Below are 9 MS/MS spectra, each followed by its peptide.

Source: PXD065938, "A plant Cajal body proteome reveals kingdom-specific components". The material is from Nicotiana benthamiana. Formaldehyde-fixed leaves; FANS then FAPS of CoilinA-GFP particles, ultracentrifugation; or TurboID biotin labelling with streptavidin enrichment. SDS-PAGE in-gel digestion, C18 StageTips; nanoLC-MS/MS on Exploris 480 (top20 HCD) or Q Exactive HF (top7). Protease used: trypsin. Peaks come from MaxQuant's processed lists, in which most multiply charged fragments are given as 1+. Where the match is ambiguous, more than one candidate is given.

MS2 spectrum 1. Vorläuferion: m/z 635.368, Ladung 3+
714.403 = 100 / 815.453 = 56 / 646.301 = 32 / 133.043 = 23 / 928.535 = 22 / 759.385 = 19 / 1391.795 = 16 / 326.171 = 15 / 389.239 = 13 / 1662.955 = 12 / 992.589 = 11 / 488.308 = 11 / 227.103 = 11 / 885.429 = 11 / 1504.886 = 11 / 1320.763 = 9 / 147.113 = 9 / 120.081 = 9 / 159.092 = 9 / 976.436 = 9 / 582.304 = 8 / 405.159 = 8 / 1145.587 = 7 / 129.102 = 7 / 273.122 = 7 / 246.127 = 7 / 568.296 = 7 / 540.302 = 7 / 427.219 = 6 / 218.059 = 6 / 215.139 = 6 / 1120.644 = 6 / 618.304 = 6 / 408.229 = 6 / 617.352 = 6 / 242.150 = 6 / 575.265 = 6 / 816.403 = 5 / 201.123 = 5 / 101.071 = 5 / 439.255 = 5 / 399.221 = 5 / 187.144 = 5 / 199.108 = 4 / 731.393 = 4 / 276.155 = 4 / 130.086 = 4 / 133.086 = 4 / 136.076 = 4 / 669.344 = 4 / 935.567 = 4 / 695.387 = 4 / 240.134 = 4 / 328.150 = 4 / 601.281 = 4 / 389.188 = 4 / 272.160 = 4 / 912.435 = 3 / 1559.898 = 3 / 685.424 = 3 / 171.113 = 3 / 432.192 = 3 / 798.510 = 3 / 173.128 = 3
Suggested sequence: GAISALASLQGHLLIASGPK
Chance of being right: 0.99
Calculated mass: 1903.0891 Da
Identified fragments: y1 +K = 147.113, y7 = 685.424, y8 +L = 798.510, y9 +H = 935.567, y10 +G = 992.589, y11 +Q = 1120.644, y13 +SL = 1320.763, y14 +A = 1391.795, y15 +L = 1504.886, y17 +SA = 1662.955, b3 +GAI = 242.150, y1-H2O = 129.102, y1-NH3 = 130.086, a2 = 101.071

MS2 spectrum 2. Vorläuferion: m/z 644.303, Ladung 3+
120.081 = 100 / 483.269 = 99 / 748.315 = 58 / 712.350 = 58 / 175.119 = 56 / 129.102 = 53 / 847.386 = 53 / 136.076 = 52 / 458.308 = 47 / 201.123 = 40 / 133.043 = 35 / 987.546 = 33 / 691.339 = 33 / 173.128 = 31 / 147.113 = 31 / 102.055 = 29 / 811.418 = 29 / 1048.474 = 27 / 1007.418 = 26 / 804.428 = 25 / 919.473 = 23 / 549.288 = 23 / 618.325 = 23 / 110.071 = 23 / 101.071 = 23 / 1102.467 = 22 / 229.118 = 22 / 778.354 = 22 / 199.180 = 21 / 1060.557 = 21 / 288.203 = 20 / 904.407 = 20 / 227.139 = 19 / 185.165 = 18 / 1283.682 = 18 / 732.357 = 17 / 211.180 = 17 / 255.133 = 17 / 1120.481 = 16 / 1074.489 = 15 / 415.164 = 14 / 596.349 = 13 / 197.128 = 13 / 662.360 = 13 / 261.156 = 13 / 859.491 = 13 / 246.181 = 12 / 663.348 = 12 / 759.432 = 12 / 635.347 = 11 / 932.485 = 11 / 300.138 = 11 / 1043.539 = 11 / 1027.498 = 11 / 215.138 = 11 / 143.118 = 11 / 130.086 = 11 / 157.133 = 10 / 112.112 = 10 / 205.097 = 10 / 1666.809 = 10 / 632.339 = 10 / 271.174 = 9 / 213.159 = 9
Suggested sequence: VPFC[Carbamidomethyl]PM[Oxidation]VGSEVYSSEVK
Chance of being right: 0.99
Calculated mass: 1929.8852 Da
Identified fragments: y1 +K = 147.113, y2 +V = 246.181, y5 +SSE = 549.288, y6 +Y = 712.350, y7 +V = 811.418, y9 +SE = 1027.498, b2 +VP = 197.128, b6 = 748.315, b7 +V = 847.386, b8 +G = 904.407, b10 +SE = 1120.481, y1-H2O = 129.102, y1-NH3 = 130.086, b10-H2O = 1102.467, Imm-E = 102.055, Imm-F = 120.081, Imm-C(cam) = 133.043, Imm-Y = 136.076

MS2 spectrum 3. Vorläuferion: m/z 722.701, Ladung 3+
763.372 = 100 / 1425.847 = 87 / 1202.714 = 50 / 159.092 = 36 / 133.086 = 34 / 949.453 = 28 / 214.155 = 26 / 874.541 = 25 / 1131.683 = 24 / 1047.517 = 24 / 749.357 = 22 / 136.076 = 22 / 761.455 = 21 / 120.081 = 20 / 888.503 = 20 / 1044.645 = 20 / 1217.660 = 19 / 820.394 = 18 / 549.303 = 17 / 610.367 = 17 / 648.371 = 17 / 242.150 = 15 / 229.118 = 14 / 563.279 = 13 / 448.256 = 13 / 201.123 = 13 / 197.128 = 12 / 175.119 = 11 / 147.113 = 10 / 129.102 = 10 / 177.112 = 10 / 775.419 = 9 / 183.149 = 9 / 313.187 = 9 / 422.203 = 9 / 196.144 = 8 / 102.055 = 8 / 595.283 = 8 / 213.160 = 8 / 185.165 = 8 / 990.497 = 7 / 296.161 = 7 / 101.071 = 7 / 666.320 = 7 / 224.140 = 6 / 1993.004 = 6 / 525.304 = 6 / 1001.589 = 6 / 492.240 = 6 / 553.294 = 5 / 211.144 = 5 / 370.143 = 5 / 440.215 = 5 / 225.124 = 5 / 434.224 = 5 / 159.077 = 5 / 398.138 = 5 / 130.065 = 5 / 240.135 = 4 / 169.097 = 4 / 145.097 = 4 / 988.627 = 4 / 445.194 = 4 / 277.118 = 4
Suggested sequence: VLATSAVFGEEIWPAAEYGR
Chance of being right: 0.90
Calculated mass: 2165.0793 Da
Identified fragments: y1 +R = 175.119, y5 = 595.283, y6 +A = 666.320, y7 +P = 763.372, y8 +W = 949.453, b2 +VL = 213.160, b6-H2O = 525.304, a2 = 185.165, int PAA = 240.135, Imm-E = 102.055, Imm-F = 120.081, Imm-Y = 136.076, Imm-W = 159.092

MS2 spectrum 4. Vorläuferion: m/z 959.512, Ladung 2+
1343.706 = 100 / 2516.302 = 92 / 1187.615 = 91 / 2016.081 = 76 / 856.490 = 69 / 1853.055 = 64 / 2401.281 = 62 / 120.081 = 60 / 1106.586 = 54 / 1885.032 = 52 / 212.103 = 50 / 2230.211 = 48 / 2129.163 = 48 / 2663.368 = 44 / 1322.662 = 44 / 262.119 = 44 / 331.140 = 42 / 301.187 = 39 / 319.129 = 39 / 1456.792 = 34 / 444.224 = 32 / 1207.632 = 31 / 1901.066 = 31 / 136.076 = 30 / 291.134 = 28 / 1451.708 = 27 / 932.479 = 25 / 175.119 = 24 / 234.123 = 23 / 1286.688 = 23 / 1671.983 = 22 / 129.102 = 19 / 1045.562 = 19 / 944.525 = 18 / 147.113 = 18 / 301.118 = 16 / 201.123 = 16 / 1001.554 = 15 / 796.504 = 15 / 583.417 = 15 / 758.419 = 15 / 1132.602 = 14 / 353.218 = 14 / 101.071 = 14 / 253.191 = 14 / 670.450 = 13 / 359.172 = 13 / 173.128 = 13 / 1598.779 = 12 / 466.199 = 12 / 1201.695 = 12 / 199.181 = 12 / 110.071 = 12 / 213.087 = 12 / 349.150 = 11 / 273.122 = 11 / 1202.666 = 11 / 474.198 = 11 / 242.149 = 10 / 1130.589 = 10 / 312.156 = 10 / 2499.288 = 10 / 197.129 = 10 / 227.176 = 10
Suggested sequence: NFSLLGVGETDDSPLLLK
Chance of being right: 0.99
Calculated mass: 1917.0095 Da
Identified fragments: y1 +K = 147.113, y5 = 583.417, y6 +S = 670.450, y9 +TDD = 1001.554, y10 +E = 1130.589, y11 +G = 1187.615, y12 +V = 1286.688, y13 +G = 1343.706, y14 +L = 1456.792, b2 +NF = 262.119, b3 +S = 349.150, y1-H2O = 129.102, b3-H2O = 331.140, b4-H2O = 444.224, a2 = 234.123, Imm-F = 120.081

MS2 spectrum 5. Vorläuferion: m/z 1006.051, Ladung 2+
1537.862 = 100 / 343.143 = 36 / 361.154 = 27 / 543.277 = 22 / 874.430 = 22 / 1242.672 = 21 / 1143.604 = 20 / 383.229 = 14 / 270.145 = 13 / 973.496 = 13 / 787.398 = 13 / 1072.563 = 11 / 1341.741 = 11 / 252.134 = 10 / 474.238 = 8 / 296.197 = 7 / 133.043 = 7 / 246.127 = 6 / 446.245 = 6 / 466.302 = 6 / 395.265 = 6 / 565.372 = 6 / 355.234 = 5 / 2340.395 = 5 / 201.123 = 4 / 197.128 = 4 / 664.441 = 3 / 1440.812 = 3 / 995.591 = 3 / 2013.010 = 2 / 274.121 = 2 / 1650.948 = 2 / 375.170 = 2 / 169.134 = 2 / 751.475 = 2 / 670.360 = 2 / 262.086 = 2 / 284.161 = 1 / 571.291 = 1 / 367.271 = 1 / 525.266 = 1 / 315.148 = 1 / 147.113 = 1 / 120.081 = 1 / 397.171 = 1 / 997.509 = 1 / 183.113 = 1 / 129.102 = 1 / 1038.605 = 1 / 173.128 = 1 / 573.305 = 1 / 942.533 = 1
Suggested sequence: VTC[Carbamidomethyl]IPVVVAVVSPFPPSDK
Chance of being right: 0.99
Calculated mass: 2010.0860 Da
Identified fragments: y1 +K = 147.113, y5 = 543.277, y7 +PF = 787.398, y8 +S = 874.430, y9 +V = 973.496, y10 +V = 1072.563, y11 +A = 1143.604, y12 +V = 1242.672, y13 +V = 1341.741, y14 +V = 1440.812, y15 +P = 1537.862, y16 +I = 1650.948, b2 +VT = 201.123, b3 +C[Carbamidomethyl] = 361.154, b4 +I = 474.238, b5 +P = 571.291, b6 +V = 670.360, b10 = 1038.605, y1-H2O = 129.102, y5-H2O = 525.266, b2-H2O = 183.113, b3-H2O = 343.143, a2 = 173.128, a4 = 446.245, int PV-CO = 169.134, int PV = 197.128, int C[Carbamidomethyl]I-CO = 246.127, int TC[Carbamidomethyl] = 262.086, int C[Carbamidomethyl]I = 274.121, int VSP = 284.161, int PVV = 296.197, int TC[Carbamidomethyl]I = 375.170, int VVSP = 383.229, int PVVV = 395.265, int PPSD = 397.171, int PVVVA = 466.302, int PVVVAV = 565.372, Imm-F = 120.081, Imm-C(cam) = 133.043

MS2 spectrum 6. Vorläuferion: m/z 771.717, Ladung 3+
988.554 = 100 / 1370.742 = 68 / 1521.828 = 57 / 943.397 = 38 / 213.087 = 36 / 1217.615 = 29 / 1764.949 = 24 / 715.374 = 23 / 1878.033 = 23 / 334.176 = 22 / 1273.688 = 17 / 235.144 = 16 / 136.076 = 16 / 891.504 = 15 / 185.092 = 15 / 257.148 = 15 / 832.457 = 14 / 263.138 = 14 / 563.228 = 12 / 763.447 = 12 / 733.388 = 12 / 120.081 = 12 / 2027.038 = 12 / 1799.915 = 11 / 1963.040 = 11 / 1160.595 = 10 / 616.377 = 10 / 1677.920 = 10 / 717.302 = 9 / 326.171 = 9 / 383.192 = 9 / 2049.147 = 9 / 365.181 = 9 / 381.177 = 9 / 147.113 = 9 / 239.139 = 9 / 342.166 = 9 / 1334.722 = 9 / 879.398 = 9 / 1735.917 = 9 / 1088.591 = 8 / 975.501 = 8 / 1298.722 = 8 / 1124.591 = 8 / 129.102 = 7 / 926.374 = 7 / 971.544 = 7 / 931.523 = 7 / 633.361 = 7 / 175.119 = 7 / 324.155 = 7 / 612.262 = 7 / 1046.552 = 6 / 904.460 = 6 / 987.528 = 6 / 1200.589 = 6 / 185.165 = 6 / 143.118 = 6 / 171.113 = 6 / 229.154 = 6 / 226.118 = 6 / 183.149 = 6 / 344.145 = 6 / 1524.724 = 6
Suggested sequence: M[Oxidation]PGNFPGPEPPSTPGAFASGLLR
Chance of being right: 0.90
Calculated mass: 2312.1260 Da
Identified fragments: y1 +R = 175.119, y6 = 616.377, y7 +F = 763.447, y9 +GA = 891.504, y10 +P = 988.554, y13 +PST = 1273.688, y14 +P = 1370.742, b5 = 563.228, b7 +PG = 717.302, b9 +PE = 943.397, b9-CH4SO = 879.398, b9-NH3 = 926.374, int PGA = 226.118, int PEP = 324.155, int PGPE = 381.177, int PPST = 383.192, Imm-F = 120.081

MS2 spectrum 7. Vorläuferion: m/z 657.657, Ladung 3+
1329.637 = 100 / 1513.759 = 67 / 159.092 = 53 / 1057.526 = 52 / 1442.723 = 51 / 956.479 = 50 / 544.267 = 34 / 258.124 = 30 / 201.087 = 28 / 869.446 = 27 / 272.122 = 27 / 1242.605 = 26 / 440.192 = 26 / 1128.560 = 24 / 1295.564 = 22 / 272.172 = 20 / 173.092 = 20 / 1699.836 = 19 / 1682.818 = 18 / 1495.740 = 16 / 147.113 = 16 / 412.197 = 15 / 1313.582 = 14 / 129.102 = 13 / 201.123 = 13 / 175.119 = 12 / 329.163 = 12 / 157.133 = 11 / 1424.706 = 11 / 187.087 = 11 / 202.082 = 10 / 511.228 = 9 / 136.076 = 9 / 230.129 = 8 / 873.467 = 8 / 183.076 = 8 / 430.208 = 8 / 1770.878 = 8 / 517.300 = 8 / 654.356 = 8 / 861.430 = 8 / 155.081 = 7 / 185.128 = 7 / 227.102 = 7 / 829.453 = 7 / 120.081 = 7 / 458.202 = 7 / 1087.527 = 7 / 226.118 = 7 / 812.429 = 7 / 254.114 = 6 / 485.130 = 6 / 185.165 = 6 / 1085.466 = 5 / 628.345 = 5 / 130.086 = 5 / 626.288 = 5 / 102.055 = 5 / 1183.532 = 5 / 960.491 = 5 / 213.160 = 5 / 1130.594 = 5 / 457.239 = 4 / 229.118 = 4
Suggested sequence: EAAWAISNATSGGTHEQIK
Chance of being right: 0.99
Calculated mass: 1969.9494 Da
Identified fragments: y1 +K = 147.113, y4 +EQI = 517.300, y5 +H = 654.356, y7 +GT = 812.429, y8 +G = 869.446, y9 +S = 956.479, y10 +T = 1057.526, y11 +A = 1128.560, y12 +N = 1242.605, y13 +S = 1329.637, y14 +I = 1442.723, y15 +A = 1513.759, y16 +W = 1699.836, y17 +A = 1770.878, b2 +EA = 201.087, b3 +A = 272.122, b4 +W = 458.202, y1-H2O = 129.102, y1-NH3 = 130.086, y14-H2O = 1424.706, y15-H2O = 1495.740, y16-NH3 = 1682.818, b2-H2O = 183.076, b3-H2O = 254.114, b4-H2O = 440.192, b5-H2O = 511.228, a1 = 102.055, a2 = 173.092, a4 = 430.208, int AI-CO = 157.133, int AI = 185.128, int IS = 201.123, int SN = 202.082, int AW-CO = 230.129, int AW = 258.124, int AAW = 329.163, Imm-W = 159.092

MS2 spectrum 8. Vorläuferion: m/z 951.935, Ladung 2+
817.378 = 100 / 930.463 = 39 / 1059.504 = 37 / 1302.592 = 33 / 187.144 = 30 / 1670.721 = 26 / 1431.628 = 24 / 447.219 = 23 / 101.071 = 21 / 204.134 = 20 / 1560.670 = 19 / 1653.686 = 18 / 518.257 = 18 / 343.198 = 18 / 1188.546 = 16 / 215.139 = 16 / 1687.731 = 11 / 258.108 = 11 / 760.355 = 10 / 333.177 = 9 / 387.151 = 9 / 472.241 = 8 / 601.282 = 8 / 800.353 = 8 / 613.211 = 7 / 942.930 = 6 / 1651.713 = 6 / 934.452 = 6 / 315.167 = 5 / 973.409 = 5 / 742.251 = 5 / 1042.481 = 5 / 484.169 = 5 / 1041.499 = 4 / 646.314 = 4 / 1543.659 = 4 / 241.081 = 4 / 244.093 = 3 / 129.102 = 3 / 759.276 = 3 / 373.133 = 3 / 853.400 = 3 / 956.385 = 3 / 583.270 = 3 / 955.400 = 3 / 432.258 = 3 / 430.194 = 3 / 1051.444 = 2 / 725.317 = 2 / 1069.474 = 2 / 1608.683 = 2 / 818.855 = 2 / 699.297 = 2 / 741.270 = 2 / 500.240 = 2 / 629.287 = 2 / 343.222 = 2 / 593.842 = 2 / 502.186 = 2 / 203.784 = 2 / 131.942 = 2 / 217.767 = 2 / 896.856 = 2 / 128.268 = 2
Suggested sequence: TLQEENEEIGNQANEGK
Chance of being right: 0.99
Calculated mass: 1901.8603 Da
Identified fragments: y2 +GK = 204.134, y3 +E = 333.177, y4 +N = 447.219, y5 +A = 518.257, y6 +Q = 646.314, y7 +N = 760.355, y8 +G = 817.378, y9 +I = 930.463, y10 +E = 1059.504, y11 +E = 1188.546, y12 +N = 1302.592, y13 +E = 1431.628, y14 +E = 1560.670, b2 +TL = 215.139, b3 +Q = 343.198, b4 +E = 472.241, b5 +E = 601.282, b8 +NEE = 973.409, y1-H2O = 129.102, y3-H2O = 315.167, y4-NH3 = 430.194, y5-H2O = 500.240, y6-NH3 = 629.287, y8-NH3 = 800.353, y10-H2O = 1041.499, y10-NH3 = 1042.481, y14-NH3 = 1543.659, y15-H2O = 1670.721, b5-H2O = 583.270, b8-H2O = 955.400, b8-NH3 = 956.385, b9-NH3 = 1069.474, a2 = 187.144, p-H2O²⁺ = 942.930, int EN = 244.093, int QE = 258.108, int EEN = 373.133, int QEE = 387.151, Imm-Q = 101.071

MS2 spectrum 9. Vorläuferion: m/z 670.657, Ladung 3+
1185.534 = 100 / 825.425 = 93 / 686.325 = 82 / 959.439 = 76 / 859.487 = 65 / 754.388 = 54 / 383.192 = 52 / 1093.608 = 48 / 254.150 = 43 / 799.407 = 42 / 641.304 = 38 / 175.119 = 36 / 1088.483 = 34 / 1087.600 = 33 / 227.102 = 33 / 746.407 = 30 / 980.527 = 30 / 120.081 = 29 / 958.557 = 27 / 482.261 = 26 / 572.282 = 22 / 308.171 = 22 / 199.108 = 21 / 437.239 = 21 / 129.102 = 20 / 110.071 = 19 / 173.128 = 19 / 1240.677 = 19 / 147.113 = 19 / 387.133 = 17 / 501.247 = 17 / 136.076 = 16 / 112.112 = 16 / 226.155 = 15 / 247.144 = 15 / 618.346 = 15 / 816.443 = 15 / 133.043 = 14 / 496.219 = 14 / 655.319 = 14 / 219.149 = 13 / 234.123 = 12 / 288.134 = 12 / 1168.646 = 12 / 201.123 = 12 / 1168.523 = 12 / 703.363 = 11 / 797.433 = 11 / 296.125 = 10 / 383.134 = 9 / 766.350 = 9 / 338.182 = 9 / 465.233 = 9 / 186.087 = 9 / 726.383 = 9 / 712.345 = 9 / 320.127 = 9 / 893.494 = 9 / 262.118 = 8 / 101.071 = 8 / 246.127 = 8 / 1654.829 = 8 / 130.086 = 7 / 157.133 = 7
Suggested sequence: VAHFGELAPEC[Carbamidomethyl]INAYYR
Chance of being right: 0.99
Calculated mass: 2008.9465 Da
Identified fragments: y1 +R = 175.119, y2 +Y = 338.182, y3 +Y = 501.247, y4 +A = 572.282, y5 +N = 686.325, y6 +I = 799.407, y7 +C[Carbamidomethyl] = 959.439, y8 +E = 1088.483, y9 +P = 1185.534, b3 +VAH = 308.171, b6 +FGE = 641.304, b7 +L = 754.388, b8 +A = 825.425, a8 = 797.433, int NA = 186.087, int PE-CO = 199.108, int PE = 227.102, int PEC[Carbamidomethyl] = 387.133, Imm-H = 110.071, Imm-F = 120.081, Imm-C(cam) = 133.043, Imm-Y = 136.076